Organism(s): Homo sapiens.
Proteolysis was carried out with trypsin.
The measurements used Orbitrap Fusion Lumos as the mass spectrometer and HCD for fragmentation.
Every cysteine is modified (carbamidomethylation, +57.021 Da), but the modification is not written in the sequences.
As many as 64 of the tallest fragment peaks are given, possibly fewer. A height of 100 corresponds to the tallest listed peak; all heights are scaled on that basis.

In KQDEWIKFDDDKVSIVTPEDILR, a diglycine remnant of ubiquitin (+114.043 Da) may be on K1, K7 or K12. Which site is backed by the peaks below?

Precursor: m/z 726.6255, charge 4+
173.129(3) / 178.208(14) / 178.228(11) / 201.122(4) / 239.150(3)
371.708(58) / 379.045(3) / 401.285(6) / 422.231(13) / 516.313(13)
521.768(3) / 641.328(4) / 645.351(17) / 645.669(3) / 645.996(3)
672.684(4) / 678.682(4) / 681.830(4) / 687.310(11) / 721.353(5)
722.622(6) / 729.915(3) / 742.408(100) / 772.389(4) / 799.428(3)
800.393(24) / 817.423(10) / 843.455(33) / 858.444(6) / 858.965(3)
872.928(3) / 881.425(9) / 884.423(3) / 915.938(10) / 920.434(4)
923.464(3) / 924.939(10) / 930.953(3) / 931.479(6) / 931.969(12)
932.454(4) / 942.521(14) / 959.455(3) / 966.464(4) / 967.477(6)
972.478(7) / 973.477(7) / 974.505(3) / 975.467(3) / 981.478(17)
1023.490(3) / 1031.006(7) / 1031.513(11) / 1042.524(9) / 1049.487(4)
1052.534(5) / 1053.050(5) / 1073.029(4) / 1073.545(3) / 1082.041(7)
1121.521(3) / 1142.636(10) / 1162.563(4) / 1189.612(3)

On the basis of b7^2+ at 521.768, y16^2+ at 931.479 and b7 at 1042.524, the site that fits is K7, not K12. Checked against b5 at 687.310, b6 at 800.393 and y17^2+ at 1052.534: K7 fits, no fit for K1. Modification site K7, peptide KQDEWIK(+114.04)FDDDKVSIVTPEDILR.

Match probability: 99%
Fragment assignments:
mz,ion
401.285,y3
516.313,y4
645.351,y5
742.408,y6
371.708,y6^2+
843.455,y7
422.231,y7^2+
942.521,y8
1142.636,y10
931.479,y16^2+
1052.534,y17^2+
687.310,b5
800.393,b6
1042.524,b7
521.768,b7^2+
1189.612,b8
881.425,b13^2+
924.939,b14^2+
981.478,b15^2+
1031.006,b16^2+
721.353,b17^3+
239.150,b2-18
915.938,b14-18^2+
972.478,b15-18^2+
1073.029,b17-17^2+
173.129,int(SI-28)
201.122,int(SI)
1031.513,b16^2+ iso1